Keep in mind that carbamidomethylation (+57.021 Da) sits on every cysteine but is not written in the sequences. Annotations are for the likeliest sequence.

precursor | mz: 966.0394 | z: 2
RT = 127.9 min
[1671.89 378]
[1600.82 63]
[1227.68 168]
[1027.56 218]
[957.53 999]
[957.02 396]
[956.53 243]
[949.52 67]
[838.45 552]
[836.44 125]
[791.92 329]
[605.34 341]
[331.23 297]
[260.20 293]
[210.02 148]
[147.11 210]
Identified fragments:
* 147.11 = y1
* 260.20 = y2
* 331.23 = y3
* 605.34 = b12-H2O^2
* 791.92 = b16-H2O^2
* 836.44 = b17^2
* 956.53 = b9
* 957.02 = p-H2O^2
* 957.53 = p-NH3^2
* 1027.56 = b10
* 1227.68 = b12
* 1600.82 = b16
* 1671.89 = b17
Possible identities: {"RPIYAGNAIATVQSSAAIK": 0.90}
Modifications: none | Chemical formula: C85H143N25O26 | Precursor error: +0.3 ppm | Intensity explained: 84% | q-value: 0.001 | Protein match: Electron transfer flavoprotein subunit alpha (etfA, Q88F97) | Species: Pseudomonas putida | Neutral mass: 1930.064 Da

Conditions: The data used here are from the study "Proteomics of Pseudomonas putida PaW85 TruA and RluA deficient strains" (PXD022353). The sample is from Pseudomonas putida KT2440. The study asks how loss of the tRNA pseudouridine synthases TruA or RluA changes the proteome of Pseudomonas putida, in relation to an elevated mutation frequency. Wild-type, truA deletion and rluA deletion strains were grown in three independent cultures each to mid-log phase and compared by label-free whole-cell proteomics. Proteins were subjected to digestion with trypsin. MS instrument: LTQ Orbitrap XL.